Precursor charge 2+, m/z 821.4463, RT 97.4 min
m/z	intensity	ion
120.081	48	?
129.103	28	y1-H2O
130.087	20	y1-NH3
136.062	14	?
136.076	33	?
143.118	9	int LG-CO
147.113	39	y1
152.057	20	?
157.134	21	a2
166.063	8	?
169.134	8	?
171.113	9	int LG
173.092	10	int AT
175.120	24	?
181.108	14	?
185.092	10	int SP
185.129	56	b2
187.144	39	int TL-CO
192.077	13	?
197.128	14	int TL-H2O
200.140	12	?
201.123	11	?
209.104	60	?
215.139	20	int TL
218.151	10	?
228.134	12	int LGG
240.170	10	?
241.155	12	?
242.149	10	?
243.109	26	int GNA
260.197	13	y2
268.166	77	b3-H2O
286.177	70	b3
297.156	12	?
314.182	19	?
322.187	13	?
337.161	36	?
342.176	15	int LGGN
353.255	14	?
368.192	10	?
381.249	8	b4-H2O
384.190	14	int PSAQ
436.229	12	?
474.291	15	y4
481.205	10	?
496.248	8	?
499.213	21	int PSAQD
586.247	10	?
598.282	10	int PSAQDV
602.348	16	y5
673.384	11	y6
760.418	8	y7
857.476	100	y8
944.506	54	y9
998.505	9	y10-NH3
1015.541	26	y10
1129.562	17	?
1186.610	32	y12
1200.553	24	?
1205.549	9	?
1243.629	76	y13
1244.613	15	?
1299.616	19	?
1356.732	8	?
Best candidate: LATLGGNASPSAQDVLK (confidence 99%)
Monoisotopic mass: 1640.8733 Da
Precursor error: +2.9 ppm
Backbone bonds with an ion: 13 of 16
From protein: Large ribosomal subunit protein P2 (rplp-2.1, O01504)
Taxon: Caenorhabditis elegans
Peptide ends: one end was not made by the enzyme
Residues whose order the peaks leave open: L1-A2, G6-N7, D14-V15

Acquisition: Species listed for the study: Caenorhabditis elegans and Homo sapiens. The peptides result from digestion with trypsin. The measurements used Q Exactive HF as the mass spectrometer and HCD for fragmentation.